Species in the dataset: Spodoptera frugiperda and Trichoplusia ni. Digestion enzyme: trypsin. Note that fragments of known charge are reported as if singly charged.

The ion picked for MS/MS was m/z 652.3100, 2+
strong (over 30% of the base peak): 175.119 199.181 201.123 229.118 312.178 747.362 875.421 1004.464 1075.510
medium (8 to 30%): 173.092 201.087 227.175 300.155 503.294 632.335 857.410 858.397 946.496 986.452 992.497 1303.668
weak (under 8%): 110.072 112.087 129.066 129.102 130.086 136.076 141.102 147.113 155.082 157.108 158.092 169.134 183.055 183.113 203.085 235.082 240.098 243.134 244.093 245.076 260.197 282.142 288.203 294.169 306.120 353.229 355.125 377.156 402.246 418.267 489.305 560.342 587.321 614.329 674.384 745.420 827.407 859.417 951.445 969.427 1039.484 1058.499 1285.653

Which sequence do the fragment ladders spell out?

Precursor record: m/z 652.3100 | charge 2+ | neutral mass 1302.605 Da.

From a start of water plus a proton (19.018), the y ions read from the C-terminal end:
y1 175.119: +156.101 = R
y2 288.203: +113.084 = L/I
y3 402.246: +114.043 = N
y4 503.294: +101.048 = T
y5 632.335: +129.041 = E
y6 747.362: +115.027 = D
y7 875.421: +128.059 = Q
y8 1004.464: +129.043 = E
y9 1075.510: +71.046 = A
Delta mass, final y ion to intact peptide (MH+): 228.10 = a gap (could be D + L/I, or E + V, or M + P, or N + N, in either order)

b ladder as read from the N-terminus, with a proton (1.007) as the base:
b2 229.118: +228.111 = a gap (could be D + L/I, or E + V, or M + P, in either order)
b3 300.155: +71.037 = A

These singly charged ions give only part of the sequence: (228.111 Da)AEQDETNLR. L stands for leucine or isoleucine, which have the same mass.

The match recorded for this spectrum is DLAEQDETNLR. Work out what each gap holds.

228.111 = DL (calculated 228.111)
Peptide mass: 1302.605 Da (calculated).

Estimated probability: 0.99
Peak labels: 112.087 R-NH3 immonium, 157.108 y1-H2O, 158.092 y1-NH3, 173.092 AE-CO internal, 175.119 y1, 201.087 AE internal, 201.123 a2, 229.118 b2, 244.093 QD internal, 245.076 DE internal, 282.142 b3-H2O, 288.203 y2, 300.155 b3, 402.246 y3, 503.294 y4, 614.329 y5-H2O, 632.335 y5, 747.362 y6, 857.410 y7-H2O, 858.397 y7-NH3, 875.421 y7, 986.452 y8-H2O, 1004.464 y8, 1075.510 y9